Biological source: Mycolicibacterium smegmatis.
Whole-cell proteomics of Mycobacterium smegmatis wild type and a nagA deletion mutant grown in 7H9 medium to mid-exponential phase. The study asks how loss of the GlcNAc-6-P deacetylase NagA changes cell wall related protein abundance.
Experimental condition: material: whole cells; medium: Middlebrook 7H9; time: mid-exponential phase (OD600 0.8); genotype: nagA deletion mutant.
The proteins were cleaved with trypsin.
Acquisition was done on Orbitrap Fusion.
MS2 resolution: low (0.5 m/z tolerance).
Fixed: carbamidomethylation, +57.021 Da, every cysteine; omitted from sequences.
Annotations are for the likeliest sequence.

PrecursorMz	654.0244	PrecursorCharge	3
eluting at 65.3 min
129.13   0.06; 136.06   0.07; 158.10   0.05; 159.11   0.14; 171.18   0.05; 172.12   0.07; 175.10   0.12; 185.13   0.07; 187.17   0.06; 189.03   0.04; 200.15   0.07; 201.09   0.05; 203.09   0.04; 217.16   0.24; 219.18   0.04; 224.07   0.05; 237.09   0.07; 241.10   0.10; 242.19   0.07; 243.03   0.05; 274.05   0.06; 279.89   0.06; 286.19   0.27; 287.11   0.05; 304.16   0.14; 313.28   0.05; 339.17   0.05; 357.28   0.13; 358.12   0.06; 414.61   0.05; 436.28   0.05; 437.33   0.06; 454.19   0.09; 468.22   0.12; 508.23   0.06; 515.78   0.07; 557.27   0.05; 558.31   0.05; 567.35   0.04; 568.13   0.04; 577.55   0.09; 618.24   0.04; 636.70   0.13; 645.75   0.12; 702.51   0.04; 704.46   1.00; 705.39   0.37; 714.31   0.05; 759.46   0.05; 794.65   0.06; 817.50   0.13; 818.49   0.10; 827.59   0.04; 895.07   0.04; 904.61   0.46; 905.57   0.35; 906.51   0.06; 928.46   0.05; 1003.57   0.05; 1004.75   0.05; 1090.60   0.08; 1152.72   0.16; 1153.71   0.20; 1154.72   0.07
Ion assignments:
* 158.10 = y1-NH3
* 172.12 = b2
* 175.10 = y1
* 241.10 = b3-H2O
* 286.19 = b6++
* 304.16 = y2-H2O
* 636.70 = y11-H2O++
* 645.75 = y11++
* 714.31 = y6
* 794.65 = y14++
* 827.59 = y7
* 904.61 = b9
* 1152.72 = y10
Match: NGSLAQVHPIDLGVHVFR at M+1
Match confidence: 0.80
Competing matches: QLALMIHHLAVDAVSWR (prob. 0.15)